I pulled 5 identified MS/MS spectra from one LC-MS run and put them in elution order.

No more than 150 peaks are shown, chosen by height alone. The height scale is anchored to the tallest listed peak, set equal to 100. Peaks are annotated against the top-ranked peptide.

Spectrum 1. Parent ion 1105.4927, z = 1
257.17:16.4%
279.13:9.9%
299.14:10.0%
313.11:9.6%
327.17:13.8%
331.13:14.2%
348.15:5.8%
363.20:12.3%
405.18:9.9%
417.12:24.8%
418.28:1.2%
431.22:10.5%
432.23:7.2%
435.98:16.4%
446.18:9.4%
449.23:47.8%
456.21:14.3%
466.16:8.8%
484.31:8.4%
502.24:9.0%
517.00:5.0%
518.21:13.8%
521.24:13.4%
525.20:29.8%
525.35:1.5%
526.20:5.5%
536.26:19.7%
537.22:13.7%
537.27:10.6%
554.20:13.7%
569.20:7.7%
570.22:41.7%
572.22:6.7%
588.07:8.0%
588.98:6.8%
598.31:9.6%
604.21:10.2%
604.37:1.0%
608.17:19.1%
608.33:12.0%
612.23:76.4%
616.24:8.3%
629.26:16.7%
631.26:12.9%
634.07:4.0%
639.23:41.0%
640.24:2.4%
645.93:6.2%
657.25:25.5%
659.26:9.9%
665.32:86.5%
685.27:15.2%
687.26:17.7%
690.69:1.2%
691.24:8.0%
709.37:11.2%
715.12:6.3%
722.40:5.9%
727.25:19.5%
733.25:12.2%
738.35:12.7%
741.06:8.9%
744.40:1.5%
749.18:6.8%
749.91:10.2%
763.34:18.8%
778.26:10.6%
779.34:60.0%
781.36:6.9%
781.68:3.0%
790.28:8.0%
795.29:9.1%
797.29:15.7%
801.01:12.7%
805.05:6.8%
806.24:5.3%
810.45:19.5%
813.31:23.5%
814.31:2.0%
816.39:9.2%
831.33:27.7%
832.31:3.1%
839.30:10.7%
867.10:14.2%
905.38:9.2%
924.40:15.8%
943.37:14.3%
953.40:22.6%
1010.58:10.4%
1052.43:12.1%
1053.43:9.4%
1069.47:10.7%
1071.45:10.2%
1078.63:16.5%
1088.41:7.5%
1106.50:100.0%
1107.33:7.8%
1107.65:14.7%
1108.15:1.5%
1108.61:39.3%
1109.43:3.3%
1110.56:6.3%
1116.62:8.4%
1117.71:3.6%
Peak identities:
299.14  a_2
313.11  internal-NES-H2O
331.13  internal-NES
431.22  y_4-H2O
449.23  y_4
536.26  y_5
537.27  y_5 M+1
570.22  b_4
629.26  a_5
639.23  b_5-H2O
640.24  b_5-NH3
657.25  b_5
665.32  y_6
727.25  b_6-NH3
779.34  y_7
813.31  b_7-H2O
814.31  b_7-H2O M+1
831.33  b_7
924.40  y_8-H2O
1088.41  p-NH3
Candidate: YYNESSSQK
Confidence in the match: fairly high

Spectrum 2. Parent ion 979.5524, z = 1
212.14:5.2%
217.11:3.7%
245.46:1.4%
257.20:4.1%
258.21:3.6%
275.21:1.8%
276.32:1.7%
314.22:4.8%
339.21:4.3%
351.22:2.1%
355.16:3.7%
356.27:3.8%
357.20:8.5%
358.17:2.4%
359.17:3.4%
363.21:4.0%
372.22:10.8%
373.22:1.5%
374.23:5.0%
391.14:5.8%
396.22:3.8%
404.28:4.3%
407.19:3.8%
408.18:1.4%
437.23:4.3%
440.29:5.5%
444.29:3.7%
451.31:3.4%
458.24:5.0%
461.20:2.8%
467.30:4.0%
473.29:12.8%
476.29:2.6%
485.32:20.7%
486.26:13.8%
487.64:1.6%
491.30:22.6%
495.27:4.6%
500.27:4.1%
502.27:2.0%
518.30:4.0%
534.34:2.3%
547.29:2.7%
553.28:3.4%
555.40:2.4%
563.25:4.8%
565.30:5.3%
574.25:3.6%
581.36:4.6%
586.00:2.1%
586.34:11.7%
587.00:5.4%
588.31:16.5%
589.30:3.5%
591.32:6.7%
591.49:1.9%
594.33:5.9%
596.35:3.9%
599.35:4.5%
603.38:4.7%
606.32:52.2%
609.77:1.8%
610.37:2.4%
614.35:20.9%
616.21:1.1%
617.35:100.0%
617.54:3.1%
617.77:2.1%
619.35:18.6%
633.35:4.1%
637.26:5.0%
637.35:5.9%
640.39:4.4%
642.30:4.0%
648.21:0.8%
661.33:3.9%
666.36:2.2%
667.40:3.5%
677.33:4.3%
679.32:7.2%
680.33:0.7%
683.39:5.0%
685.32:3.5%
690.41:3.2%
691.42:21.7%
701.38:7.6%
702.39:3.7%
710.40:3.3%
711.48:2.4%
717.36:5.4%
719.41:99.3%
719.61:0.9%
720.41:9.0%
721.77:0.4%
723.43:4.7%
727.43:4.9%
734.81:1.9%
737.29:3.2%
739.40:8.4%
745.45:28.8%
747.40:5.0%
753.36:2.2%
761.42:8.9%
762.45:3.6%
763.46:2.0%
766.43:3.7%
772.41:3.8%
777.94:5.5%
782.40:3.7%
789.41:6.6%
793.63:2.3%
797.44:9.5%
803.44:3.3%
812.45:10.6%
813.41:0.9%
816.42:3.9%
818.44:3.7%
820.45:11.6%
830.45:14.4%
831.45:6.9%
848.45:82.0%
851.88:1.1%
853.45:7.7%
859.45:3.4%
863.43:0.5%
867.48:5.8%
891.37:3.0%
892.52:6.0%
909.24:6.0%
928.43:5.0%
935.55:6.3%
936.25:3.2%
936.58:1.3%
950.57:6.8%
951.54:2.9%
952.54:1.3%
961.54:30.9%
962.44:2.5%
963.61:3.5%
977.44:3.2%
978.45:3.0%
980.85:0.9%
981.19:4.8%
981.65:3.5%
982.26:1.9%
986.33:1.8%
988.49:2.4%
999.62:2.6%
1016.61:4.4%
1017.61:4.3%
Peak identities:
363.21  b_3
372.22  internal-KKD
373.22  internal-KKD M+1
374.23  y_3
473.29  b_4-H2O
485.32  internal-KKDL
486.26  internal-KDLE
491.30  b_4
588.31  b_5-H2O
589.30  b_5-NH3
599.35  y_5-H2O
606.32  b_5
617.35  y_5
691.42  a_6
719.41  b_6
720.41  b_6 M+1
727.43  y_6-H2O
745.45  y_6
820.45  a_7
830.45  b_7-H2O
831.45  b_7-H2O M+1
848.45  b_7
892.52  y_7
961.54  p-H2O
Candidate: SFKKDLEI
Confidence in the match: high

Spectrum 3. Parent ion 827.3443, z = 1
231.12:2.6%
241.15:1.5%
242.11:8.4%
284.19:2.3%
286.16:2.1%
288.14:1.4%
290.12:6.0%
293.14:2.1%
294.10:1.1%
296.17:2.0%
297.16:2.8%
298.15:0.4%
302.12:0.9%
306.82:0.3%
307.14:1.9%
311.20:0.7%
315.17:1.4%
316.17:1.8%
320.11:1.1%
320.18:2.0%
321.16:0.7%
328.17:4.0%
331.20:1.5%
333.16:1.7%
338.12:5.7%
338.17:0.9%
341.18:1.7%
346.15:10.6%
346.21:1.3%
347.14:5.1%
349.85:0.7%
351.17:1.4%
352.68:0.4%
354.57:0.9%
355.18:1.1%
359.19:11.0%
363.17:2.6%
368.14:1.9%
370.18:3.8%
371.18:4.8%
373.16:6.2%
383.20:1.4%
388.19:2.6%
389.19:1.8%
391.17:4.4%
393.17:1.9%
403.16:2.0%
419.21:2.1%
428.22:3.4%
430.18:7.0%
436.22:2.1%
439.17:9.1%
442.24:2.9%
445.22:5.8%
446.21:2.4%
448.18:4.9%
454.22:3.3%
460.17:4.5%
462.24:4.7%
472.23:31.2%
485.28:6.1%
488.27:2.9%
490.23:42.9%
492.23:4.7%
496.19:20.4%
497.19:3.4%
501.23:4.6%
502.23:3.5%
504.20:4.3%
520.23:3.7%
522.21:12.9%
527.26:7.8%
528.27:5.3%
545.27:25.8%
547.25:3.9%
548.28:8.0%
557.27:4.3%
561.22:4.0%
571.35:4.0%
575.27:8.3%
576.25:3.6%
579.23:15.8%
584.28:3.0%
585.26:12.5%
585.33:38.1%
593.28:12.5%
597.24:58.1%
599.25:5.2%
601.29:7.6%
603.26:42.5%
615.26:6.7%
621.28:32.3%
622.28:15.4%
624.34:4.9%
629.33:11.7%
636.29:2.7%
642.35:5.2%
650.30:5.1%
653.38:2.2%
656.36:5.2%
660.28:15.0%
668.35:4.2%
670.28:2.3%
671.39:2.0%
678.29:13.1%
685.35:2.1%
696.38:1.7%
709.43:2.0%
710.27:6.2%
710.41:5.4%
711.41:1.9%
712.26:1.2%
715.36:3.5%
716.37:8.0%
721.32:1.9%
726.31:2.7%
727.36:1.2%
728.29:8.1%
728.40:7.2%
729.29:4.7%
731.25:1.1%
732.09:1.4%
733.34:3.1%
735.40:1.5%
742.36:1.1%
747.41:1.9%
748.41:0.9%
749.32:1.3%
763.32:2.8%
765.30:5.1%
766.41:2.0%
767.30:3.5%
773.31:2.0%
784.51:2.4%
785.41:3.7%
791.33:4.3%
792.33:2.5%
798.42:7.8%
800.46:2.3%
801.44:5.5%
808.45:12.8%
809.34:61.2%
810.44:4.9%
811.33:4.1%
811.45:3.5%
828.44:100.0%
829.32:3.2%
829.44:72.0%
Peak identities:
231.12  b_2
290.12  internal-MTG
320.11  y_3-H2O
338.12  y_3
347.14  internal-GTMG
371.18  b_4-H2O
391.17  internal-MTGT
439.17  y_4
462.24  a_5
472.23  b_5-H2O
490.23  b_5
496.19  y_5
497.19  y_5 M+1
579.23  y_6-H2O
593.28  a_6
597.24  y_6
603.26  b_6-H2O
621.28  b_6
622.28  b_6 M+1
650.30  a_7
660.28  b_7-H2O
678.29  b_7
710.27  y_7-H2O
728.29  y_7
729.29  y_7 M+1
809.34  p-H2O
Candidate: VMTGTMGM
Confidence in the match: high

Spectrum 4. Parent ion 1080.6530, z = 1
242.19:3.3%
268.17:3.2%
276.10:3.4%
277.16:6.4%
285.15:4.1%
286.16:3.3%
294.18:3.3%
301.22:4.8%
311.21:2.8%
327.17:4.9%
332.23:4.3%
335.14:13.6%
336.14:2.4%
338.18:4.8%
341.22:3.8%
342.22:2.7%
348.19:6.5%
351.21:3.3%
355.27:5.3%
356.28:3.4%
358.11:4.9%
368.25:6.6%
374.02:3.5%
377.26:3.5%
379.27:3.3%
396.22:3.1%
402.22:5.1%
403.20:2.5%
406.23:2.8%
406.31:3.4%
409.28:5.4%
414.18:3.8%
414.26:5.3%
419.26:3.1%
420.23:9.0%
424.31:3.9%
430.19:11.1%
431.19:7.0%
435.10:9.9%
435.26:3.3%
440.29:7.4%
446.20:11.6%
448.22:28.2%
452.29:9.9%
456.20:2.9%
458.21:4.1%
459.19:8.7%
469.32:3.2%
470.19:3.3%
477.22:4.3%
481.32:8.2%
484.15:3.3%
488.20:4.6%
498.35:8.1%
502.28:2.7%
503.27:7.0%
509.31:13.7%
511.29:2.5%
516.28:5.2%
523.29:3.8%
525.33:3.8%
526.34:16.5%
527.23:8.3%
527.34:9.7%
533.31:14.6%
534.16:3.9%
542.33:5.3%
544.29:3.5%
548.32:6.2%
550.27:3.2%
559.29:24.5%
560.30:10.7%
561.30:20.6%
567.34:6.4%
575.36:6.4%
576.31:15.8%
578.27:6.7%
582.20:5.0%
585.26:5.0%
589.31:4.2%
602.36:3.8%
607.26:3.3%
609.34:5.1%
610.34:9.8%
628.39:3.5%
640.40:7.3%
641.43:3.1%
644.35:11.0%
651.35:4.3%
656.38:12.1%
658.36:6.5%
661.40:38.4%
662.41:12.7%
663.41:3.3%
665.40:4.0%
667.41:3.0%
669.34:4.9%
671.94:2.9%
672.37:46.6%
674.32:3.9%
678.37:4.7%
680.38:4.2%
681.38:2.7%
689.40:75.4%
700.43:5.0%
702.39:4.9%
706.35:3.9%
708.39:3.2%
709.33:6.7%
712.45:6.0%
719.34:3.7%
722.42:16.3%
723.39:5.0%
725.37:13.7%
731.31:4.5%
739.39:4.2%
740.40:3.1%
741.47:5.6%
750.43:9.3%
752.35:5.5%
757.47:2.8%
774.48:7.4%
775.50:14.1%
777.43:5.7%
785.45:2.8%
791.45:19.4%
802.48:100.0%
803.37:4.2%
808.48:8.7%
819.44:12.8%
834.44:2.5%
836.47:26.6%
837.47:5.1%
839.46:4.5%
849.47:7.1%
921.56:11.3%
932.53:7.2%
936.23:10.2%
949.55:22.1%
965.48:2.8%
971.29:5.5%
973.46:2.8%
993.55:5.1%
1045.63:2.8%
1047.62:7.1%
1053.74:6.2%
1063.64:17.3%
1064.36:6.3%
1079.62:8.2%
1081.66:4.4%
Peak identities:
242.19  b_2
285.15  internal-ING
335.14  internal-NGY
336.14  internal-NGY M+1
341.22  internal-IIN
355.27  b_3
448.22  internal-INGY
452.29  b_4-NH3
469.32  b_4
509.31  b_5-NH3
526.34  b_5
527.34  b_5 M+1
661.40  a_6
662.41  a_6 M+1
663.41  a_6 M+2
672.37  b_6-NH3
689.40  b_6
774.48  a_7
785.45  b_7-NH3
802.48  b_7
839.46  y_7
921.56  a_8
932.53  b_8-NH3
949.55  b_8
1063.64  p-NH3
Candidate: KIINGYIFL
Confidence in the match: fairly high

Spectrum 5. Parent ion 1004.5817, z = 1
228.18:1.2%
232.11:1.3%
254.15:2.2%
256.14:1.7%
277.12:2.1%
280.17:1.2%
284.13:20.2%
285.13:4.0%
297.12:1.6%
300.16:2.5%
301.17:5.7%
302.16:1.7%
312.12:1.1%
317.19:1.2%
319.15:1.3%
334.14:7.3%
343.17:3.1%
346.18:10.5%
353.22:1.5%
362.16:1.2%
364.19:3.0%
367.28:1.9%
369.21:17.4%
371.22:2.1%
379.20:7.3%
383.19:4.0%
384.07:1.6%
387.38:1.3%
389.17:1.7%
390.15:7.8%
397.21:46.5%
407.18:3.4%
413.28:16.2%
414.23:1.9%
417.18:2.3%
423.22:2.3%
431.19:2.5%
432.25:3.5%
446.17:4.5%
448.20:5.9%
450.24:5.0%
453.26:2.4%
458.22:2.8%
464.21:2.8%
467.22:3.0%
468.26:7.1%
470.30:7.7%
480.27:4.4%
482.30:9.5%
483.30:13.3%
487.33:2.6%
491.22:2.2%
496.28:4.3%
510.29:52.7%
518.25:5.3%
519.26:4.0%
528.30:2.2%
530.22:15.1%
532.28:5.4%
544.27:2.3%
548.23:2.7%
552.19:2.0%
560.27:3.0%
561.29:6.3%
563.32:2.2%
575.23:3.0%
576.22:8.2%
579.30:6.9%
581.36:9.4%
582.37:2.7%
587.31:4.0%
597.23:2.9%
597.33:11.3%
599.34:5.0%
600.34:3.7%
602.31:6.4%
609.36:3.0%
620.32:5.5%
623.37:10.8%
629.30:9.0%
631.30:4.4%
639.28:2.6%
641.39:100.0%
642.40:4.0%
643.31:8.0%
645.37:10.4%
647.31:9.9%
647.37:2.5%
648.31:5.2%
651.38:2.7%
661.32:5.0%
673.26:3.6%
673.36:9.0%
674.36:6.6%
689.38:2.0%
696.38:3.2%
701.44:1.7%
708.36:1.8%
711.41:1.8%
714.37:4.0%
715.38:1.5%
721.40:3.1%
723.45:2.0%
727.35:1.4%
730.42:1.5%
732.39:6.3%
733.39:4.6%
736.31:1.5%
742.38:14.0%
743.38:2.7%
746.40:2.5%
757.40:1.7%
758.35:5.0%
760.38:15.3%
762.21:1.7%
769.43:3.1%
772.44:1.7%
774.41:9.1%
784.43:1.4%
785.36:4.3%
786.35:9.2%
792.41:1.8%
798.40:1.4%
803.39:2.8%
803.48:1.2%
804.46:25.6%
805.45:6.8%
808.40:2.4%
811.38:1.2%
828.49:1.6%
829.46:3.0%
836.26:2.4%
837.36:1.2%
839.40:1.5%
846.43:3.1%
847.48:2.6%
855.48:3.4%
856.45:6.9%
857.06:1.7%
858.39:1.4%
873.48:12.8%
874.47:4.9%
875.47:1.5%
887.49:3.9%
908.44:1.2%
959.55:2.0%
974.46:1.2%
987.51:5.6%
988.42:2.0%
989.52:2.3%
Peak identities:
284.13  internal-PGE
285.13  internal-PGE M+1
300.16  internal-GEL
364.19  b_3
397.21  internal-PGEL
487.33  y_4
510.29  internal-PGELL
518.25  b_5
623.37  y_6-H2O
629.30  b_6-H2O
641.39  y_6
642.40  y_6 M+1
647.31  b_6
648.31  b_6 M+1
732.39  a_7
733.39  a_7 M+1
742.38  b_7-H2O
743.38  b_7-H2O M+1
760.38  b_7
804.46  y_7
805.45  y_7 M+1
855.48  b_8-H2O
873.48  b_8
887.49  y_8-H2O
987.51  p-NH3
Candidate: VTYPGELLL
Confidence in the match: fairly high

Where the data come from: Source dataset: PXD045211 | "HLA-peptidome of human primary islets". Organism(s): Homo sapiens. Sample details: material: pancreatic islets; clinical group: non-diabetic donor; treatment: none (untreated); extract: HLA class I-bound peptides (W6/32 immunoprecipitation). Undigested sample; no protease applied. Analysis was carried out on timsTOF SCP.